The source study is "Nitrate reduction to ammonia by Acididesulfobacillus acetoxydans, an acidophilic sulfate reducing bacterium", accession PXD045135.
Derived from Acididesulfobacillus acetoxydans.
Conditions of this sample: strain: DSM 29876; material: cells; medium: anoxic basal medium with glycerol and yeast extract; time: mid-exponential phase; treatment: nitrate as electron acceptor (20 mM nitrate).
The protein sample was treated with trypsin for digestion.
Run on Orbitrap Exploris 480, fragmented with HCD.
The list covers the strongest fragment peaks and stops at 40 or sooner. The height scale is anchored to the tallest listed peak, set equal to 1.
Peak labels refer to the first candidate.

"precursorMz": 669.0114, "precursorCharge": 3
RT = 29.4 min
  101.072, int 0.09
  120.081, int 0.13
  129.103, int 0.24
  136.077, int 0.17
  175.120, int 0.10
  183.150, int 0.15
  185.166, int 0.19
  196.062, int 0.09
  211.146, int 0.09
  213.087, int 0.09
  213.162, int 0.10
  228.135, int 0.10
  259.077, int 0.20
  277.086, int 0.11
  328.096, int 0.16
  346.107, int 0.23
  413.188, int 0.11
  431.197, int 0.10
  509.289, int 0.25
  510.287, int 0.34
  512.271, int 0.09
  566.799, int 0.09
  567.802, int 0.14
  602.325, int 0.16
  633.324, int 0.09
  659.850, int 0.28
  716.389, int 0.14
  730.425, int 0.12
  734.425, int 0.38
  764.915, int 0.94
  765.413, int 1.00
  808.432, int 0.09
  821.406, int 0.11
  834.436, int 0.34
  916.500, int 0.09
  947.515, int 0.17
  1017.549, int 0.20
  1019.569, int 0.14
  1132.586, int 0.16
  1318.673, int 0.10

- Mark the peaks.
  175.120 = y1 +R; 602.325 = y6; 730.425 = y7 +K; 916.500 = y8 +W; 1017.549 = y9 +T; 509.289 = y9++; 1132.586 = y10 +D; 566.799 = y10++; 1318.673 = y12 +SV; 659.850 = y12++; 716.389 = y13++ +L; 764.915 = y14++ +P; 277.086 = b2 +EM(+15.99); 213.087 = b2-CH4SO; 259.077 = b2-H2O; 346.107 = b3-H2O; 228.135 = internal VAG; 512.271 = internal PLSVD; 765.413 = y14++ M+1

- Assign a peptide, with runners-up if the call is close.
  EM(+15.99)SIPLSVDTWKAEVAGR
Certainty: 99%

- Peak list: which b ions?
  b2.

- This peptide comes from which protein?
  Dihydropteroate synthase (DEACI_0549, A0A8S0Y1S9), residues 214 to 231.

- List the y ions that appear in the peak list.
  y1, y6, y7, y8, y9, y10, y12, y13 and y14.